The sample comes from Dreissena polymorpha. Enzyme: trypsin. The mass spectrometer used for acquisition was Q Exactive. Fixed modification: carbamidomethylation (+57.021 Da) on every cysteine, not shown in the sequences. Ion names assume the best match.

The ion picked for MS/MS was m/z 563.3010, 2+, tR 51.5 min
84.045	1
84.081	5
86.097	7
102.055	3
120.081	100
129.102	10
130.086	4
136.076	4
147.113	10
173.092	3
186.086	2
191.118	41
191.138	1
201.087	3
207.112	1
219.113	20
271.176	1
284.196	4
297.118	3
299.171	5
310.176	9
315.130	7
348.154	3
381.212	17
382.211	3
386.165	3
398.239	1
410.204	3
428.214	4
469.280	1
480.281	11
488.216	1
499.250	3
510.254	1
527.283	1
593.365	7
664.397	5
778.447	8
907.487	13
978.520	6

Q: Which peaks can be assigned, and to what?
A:
- 147.113: y1 +K
- 310.176: y2 +Y
- 381.212: y3 +A
- 480.281: y4 +V
- 593.365: y5 +L
- 664.397: y6 +A
- 778.447: y7 +N
- 907.487: y8 +E
- 978.520: y9 +A
- 219.113: b2 +FA
- 348.154: b3 +E
- 129.102: y1-18
- 130.086: y1-17
- 191.118: a2
- 173.092: int(AE-28)
- 186.086: int(NA)
- 201.087: int(AE)
- 284.196: int(ALV)
- 297.118: int(AEN-18)
- 299.171: int(NAL)
- 315.130: int(AEN)
- 386.165: int(AENA)
- 398.239: int(NALV)
- 428.214: int(ENAL)
- 84.045: imm(E-18)
- 84.081: imm(K-17)
- 86.097: imm(L/I)
- 102.055: imm(E)
- 120.081: imm(F)
- 136.076: imm(Y)

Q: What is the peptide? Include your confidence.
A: FAENALVAYK
Match confidence: 99%

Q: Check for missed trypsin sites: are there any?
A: Missed sites: 0.

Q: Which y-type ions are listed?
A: y1, y2, y3, y4, y5, y6, y7, y8 and y9.

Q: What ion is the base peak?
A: The ion observed at m/z 120.081 is imm(F). It represents the immonium ion of phenylalanine.

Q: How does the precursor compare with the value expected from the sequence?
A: Calculated m/z: 563.3006; error: +0.7 ppm.